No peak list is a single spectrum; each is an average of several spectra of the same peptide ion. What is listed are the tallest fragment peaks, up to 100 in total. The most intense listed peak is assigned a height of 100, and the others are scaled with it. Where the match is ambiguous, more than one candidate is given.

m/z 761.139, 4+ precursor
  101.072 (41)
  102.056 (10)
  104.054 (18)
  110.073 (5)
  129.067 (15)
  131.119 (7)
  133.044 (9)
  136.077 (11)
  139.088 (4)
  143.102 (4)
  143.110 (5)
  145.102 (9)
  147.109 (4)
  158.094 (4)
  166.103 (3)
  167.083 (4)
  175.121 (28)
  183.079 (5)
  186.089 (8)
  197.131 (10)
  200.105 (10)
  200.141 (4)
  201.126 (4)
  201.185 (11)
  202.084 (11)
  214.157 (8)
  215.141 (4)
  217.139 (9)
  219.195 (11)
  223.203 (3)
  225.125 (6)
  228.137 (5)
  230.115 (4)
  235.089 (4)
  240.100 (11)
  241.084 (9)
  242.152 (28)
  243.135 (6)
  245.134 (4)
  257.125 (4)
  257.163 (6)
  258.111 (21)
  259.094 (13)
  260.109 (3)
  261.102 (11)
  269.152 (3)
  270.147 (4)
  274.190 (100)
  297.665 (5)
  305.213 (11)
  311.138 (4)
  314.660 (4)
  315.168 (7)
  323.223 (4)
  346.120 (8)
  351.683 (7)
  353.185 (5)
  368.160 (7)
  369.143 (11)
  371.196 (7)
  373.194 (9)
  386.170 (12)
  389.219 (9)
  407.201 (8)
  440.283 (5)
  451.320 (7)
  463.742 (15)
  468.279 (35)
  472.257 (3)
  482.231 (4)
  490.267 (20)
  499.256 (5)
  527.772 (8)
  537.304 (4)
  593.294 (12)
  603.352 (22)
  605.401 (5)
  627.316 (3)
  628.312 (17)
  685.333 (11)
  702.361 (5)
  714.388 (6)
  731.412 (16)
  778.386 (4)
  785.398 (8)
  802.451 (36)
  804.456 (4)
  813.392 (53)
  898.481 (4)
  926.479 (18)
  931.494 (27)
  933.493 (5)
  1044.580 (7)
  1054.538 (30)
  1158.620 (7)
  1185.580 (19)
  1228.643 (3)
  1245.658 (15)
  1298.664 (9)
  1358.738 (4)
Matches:
* (+304.21)-YC(+57.02)GQLQMIQEQISNLEAQITDVR: secure
Formula: C122[13C]7H213N36[15N]O43S2; Calculated monoisotopic mass: 3040.5265 Da; Matched intensity: 76%; Bonds covered: 20 of 22
Ions assigned: 175.121 = y1, 274.190 = y2, 389.219 = y3, 490.267 = y4, 603.352 = y5, 731.412 = y6, 802.451 = y7, 931.494 = y8, 1044.580 = y9, 1158.620 = y10, 1245.658 = y11, 1358.738 = y12, 468.279 = b1, 628.312 = b2, 685.333 = b3, 813.392 = b4, 926.479 = b5, 1054.538 = b6, 1185.580 = b7, 1298.664 = b8, 158.094 = y1-NH3, 257.163 = y2-NH3, 472.257 = y4-H2O, 714.388 = y6-NH3, 440.283 = a1, 785.398 = a4, 898.481 = a5, 186.089 = int(GQ), 197.131 = int(IT-H2O), 200.105 = int(AQ), 200.141 = int(NL-CO), 201.126 = int(IS), 202.084 = int(SN), 214.157 = int(QL-CO), 215.141 = int(IT), 217.139 = int(MI-CO), 225.125 = int(LE-H2O), 228.137 = int(NL), 230.115 = int(QE-CO), 240.100 = int(QE-H2O), 242.152 = int(QL), 243.135 = int(LE), 245.134 = int(MI), 258.111 = int(QE), 260.109 = int(QM), 315.168 = int(ISN), 346.120 = int(C(+57.02)GQ), 353.185 = int(IQE-H2O), 368.160 = int(QEQ-H2O), 371.196 = int(IQE), 373.194 = int(LQM), 386.170 = int(QEQ), 499.256 = int(IQEQ), 101.072 = imm. Q, 102.056 = imm. E, 104.054 = imm. M, 133.044 = imm. C(cam), 136.077 = imm. Y, 305.213 = tag ion

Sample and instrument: The sample was prepared from Escherichia coli. The method of fragmentation was HCD.